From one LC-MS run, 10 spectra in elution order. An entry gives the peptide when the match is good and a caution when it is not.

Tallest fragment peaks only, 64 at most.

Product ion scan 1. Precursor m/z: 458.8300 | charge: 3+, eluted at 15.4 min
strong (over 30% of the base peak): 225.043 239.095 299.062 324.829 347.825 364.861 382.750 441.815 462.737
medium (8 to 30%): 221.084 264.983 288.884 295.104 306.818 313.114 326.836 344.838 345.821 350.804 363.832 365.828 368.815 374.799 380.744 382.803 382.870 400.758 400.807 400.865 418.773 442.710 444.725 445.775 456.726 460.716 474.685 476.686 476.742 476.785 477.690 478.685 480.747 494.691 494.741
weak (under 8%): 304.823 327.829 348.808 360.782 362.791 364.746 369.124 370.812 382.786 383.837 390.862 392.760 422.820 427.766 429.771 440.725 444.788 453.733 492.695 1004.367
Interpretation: not identified

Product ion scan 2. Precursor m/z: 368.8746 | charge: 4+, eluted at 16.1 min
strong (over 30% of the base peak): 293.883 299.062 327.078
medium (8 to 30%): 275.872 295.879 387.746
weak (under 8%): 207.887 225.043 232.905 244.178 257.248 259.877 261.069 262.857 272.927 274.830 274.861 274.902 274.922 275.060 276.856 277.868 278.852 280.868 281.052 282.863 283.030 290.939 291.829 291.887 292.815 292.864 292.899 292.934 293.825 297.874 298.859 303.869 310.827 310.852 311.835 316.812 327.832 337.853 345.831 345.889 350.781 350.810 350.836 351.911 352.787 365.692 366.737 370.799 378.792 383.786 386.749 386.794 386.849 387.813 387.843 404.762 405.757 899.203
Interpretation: unidentified

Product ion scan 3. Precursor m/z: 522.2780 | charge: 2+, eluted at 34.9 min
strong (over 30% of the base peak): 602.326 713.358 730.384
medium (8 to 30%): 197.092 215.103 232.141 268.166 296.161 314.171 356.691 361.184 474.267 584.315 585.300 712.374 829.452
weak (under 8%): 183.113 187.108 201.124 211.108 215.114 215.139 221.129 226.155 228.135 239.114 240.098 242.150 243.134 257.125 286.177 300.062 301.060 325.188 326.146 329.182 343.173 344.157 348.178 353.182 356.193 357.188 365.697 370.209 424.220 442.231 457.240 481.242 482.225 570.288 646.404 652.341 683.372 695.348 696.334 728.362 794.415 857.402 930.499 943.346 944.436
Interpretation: unknown

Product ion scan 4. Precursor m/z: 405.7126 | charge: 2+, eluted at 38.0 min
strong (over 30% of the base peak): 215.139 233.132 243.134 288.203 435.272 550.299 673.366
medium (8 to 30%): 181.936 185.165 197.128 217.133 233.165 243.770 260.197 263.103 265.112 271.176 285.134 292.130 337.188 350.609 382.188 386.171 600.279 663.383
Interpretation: no peptide assigned

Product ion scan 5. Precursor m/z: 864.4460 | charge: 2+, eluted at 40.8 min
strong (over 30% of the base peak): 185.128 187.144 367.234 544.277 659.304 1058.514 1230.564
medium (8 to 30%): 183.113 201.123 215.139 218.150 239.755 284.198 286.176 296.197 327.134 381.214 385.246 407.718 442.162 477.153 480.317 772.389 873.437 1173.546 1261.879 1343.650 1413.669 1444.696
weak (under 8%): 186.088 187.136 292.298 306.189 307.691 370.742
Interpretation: no peptide assigned

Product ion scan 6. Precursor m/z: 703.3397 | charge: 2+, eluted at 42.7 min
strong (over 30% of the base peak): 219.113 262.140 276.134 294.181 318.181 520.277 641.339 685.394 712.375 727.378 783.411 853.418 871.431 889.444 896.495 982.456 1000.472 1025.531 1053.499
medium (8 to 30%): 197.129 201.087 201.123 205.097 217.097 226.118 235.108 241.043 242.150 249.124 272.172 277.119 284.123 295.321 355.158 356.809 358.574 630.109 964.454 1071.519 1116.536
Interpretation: no peptide assigned
Seems to contain ions of: FSFELAAPTGNPR, 2+, precursor 703.86. Ions: b2 235.11, y2 272.17, y6 641.34, y7 712.38, y8 783.41, y9 896.50, y10 1025.53

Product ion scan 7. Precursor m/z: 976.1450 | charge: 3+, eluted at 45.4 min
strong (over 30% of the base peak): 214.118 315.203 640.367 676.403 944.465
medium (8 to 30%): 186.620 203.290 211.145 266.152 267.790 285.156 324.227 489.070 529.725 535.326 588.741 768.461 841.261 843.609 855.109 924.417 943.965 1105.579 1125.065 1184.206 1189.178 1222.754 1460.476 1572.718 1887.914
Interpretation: unidentified

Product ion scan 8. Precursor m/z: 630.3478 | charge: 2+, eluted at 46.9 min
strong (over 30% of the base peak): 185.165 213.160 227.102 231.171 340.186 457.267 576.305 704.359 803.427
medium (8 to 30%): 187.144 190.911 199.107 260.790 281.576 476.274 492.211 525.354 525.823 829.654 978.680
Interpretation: unknown

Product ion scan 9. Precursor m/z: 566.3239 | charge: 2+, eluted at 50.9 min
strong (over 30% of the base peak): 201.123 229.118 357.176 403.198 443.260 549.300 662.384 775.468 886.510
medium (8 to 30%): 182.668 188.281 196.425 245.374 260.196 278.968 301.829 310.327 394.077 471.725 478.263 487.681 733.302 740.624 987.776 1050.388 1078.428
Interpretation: not identified

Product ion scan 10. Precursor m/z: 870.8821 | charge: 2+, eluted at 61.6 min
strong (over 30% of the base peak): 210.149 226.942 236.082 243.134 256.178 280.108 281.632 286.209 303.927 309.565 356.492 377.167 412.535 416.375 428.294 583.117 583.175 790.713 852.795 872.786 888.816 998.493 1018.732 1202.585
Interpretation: unidentified

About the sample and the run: Biological source: Chlorobaculum tepidum TLS. Conditions of this sample: material: extracellular sulfur globules; time: 20 hours post incubation. The peptides come from proteins digested with trypsin. The data were collected using HCD fragmentation.